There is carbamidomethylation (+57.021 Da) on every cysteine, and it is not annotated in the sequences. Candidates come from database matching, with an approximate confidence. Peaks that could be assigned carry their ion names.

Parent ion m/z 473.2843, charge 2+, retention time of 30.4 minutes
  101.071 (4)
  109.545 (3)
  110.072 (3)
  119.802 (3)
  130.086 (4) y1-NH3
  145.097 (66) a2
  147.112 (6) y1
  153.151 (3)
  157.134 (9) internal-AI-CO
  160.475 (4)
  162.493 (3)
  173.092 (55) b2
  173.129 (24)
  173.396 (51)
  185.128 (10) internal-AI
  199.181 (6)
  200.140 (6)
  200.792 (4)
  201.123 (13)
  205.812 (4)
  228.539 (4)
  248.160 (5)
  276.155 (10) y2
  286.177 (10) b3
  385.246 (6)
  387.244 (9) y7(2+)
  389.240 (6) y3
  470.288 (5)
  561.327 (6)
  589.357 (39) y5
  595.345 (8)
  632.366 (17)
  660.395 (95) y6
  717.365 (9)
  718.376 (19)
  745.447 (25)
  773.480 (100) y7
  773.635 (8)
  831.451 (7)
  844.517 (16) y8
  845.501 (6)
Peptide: TAIASLLEK
P(correct): 0.99
Modifications: none
Matched intensity: 63%
Protein: DegV domain-containing protein (FEAC_18170, A0A0D8FT53)
Protein positions: 207-215
Organism: Ferrimicrobium acidiphilum
Precursor neutral mass: 944.554 Da
Order taken from the database: S5-L6
Probably mixed in: SIIAALETK (2+), giving b2 201.123, y2 248.160, b4 385.246, y5 561.327, y6 632.366, y7 745.447

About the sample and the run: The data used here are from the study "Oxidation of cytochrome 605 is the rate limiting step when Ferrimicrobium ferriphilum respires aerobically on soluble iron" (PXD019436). Source species: Ferrimicrobium acidiphilum DSM 19497. Sample details: run type: fraction series; strain: DSM 19497; material: cells; fraction: basic reverse phase fraction 09. enzyme=trypsin. Which instrument and fragmentation? Orbitrap Fusion and HCD.